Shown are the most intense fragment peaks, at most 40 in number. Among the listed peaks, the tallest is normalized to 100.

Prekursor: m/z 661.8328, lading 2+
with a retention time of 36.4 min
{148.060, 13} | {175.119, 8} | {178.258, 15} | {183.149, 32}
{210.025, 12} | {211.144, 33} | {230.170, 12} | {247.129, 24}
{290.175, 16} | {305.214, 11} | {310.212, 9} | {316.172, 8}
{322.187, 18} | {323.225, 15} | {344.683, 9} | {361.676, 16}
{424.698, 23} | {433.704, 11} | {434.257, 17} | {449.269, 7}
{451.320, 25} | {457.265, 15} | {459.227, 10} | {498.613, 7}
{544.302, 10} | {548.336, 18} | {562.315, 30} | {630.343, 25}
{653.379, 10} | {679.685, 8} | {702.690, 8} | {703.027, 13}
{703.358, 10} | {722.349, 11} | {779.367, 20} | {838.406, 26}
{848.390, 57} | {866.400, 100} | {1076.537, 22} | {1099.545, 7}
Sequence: [+304.2071]-EQC[+57.0215]GSPLVE
Estimated confidence: 99%
Close rivals: none found
Theoretical neutral mass: 1321.6509 Da; Matched intensity: 58%; Bond coverage: 7 of 8; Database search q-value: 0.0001; Source protein: PRELI domain-containing protein 2 (Prelid2, Q0VBB0); Observed mass: 1321.651 Da
Fragment assignments:
148.060: y1
247.129: y2
457.265: y4
544.302: y5
434.257: b1
562.315: b2
722.349: b3
779.367: b4
866.400: b5
1076.537: b7
848.390: b5-18
838.406: a5
183.149: internal PL-28
211.144: internal PL
310.212: internal PLV
305.214: cleaved tag

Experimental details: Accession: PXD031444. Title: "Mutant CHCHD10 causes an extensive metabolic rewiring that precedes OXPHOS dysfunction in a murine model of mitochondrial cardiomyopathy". In terms of species, the sample is from Mus musculus. Experimental condition: material: heart. Peptides were produced with trypsin as the protease. Fragmentation by HCD; spectra measured on Orbitrap Fusion Lumos.